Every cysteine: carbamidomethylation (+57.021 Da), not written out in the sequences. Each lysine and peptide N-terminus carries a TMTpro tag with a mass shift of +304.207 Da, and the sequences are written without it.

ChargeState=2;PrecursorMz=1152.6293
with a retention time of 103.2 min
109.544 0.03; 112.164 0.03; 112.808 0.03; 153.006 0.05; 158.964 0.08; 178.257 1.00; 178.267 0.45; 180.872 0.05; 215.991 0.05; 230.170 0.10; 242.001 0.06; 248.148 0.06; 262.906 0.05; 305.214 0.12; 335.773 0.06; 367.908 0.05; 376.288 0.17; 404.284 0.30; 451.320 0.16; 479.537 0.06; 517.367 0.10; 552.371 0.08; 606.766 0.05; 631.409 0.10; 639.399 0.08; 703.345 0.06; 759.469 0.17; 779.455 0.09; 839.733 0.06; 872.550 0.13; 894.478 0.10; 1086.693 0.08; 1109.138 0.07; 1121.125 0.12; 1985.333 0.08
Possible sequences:
* VINQILTEM[Oxidation]DGMSTK: 0.60
* VINQILTEMDGM[Oxidation]STK: 0.35
Localization is not certain.
Species: Mus musculus | Precursor neutral mass: 2303.244 Da
Peak assignments, taking the likeliest candidate:
- 305.214: tag ion
- 376.288: a1
- 404.284: b1
- 451.320: y1
- 517.367: b2
- 552.371: y2
- 631.409: b3
- 639.399: y3
- 759.469: b4
- 872.550: b5
- 1086.693: b7

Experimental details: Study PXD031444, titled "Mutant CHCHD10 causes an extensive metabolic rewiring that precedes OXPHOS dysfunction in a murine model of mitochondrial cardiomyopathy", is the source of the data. The sample was sourced from Mus musculus. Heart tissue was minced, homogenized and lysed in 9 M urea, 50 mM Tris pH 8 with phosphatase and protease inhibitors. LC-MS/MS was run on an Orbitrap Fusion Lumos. Recorded for this sample: material: heart. Digestion of the proteins employed trypsin. Tandem mass spectra were obtained on Orbitrap Fusion Lumos by means of HCD fragmentation.